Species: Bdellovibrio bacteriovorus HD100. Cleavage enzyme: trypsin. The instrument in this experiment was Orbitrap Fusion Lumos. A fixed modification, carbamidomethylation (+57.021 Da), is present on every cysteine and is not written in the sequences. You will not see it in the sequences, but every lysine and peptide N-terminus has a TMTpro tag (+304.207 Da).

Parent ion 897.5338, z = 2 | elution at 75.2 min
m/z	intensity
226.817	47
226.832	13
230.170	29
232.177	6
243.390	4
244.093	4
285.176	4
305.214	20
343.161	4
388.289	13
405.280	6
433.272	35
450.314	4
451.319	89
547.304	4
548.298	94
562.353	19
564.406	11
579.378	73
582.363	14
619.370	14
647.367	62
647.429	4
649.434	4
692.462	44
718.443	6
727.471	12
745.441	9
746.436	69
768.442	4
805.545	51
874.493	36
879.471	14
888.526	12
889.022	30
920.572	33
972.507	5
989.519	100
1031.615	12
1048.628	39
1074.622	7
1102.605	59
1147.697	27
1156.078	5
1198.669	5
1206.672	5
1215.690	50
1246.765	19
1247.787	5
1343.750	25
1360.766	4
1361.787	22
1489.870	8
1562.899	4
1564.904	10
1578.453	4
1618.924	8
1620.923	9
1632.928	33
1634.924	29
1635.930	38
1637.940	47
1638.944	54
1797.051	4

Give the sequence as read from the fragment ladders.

Precursor m/z 897.5338, charge 2+, neutral mass 1793.053 Da.

The y ladder begins at 19.018 (water plus a proton) and is read from the C-terminus:
y1 451.319: +432.301 = K(+304.21)
y2 579.378: +128.059 = Q
y3 692.462: +113.084 = L/I
y4 805.545: +113.083 = L/I
y5 920.572: +115.027 = D
y6 1048.628: +128.056 = Q
y7 1147.697: +99.069 = V
y8 1246.765: +99.068 = V
y9 1361.787: +115.022 = D
From the final y ion to the full peptide (MH+): 432.27 = Q with the terminal +304.21

b series | from N-terminus | start H+ (1.007):
b1 433.272: +432.265 = Q with the terminal +304.21
b2 548.298: +115.026 = D
b3 647.367: +99.069 = V
b4 746.436: +99.069 = V
b5 874.493: +128.057 = Q
b6 989.519: +115.026 = D
b7 1102.605: +113.086 = L/I
b8 1215.690: +113.085 = L/I
b9 1343.750: +128.060 = Q
The gap from the last b ion to the whole peptide (MH+, less water) is 432.30, which corresponds to K(+304.21)

Sequence matched: QDVVQDLIQK (theoretical mass 1793.054 Da). The ladders do not distinguish L from I.

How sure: very high, 99%
Peak annotations:
451.319,y(1)
579.378,y(2)
692.462,y(3)
805.545,y(4)
920.572,y(5)
1048.628,y(6)
1147.697,y(7)
1246.765,y(8)
1361.787,y(9)
433.272,b(1)
548.298,b(2)
647.367,b(3)
746.436,b(4)
874.493,b(5)
989.519,b(6)
1102.605,b(7)
1215.690,b(8)
1343.750,b(9)
562.353,y(2)-NH3
1198.669,b(8)-NH3
405.280,a(1)
619.370,a(3)
718.443,a(4)
888.526,parent-H2O^2+
889.022,parent-NH3^2+
244.093,QD internal
343.161,VQD internal
305.214,cleaved tag